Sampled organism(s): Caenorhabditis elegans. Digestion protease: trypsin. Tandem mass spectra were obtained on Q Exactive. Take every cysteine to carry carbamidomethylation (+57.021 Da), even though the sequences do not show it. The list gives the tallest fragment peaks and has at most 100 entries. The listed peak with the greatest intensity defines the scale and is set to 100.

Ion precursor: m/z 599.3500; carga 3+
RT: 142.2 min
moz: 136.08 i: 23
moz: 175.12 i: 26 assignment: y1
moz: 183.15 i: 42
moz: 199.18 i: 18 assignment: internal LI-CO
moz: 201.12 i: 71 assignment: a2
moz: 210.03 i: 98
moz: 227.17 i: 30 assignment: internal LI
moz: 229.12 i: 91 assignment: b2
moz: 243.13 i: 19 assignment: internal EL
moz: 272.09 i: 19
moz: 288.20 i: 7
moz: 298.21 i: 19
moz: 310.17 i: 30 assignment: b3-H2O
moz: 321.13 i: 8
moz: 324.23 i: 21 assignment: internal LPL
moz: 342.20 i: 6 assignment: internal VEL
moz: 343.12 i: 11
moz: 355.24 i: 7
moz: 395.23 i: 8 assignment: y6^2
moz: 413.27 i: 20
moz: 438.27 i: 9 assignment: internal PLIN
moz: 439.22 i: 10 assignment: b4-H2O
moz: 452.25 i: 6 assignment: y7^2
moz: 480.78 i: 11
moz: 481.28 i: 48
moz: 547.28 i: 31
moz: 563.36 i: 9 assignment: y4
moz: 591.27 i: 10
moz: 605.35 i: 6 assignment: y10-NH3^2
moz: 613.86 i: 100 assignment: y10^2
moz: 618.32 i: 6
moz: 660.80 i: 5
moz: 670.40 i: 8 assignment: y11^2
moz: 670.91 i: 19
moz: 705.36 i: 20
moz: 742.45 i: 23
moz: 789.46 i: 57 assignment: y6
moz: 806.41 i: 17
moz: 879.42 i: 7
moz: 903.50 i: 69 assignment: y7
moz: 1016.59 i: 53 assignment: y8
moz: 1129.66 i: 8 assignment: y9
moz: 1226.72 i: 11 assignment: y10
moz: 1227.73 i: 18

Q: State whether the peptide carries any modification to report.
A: No, there is none to report.

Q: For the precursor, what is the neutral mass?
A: By the relation M = (m/z − 1.00728) × 3, M is 1795.028 Da.

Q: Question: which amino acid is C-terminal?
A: Residue: arginine (R).

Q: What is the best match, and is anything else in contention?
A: EVVELPLINPELFKR - 99%

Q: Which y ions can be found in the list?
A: y1, y4, y6, y7, y8, y9, y10 and y11.

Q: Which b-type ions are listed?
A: b2.

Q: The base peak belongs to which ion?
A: mz=613.86; ion=y10^2; description=the last 10 residues (PLINPELFKR), charge 2+

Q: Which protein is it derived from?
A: Probable 26S proteasome regulatory subunit 10B (rpt-4, O17071), residues 164 to 178.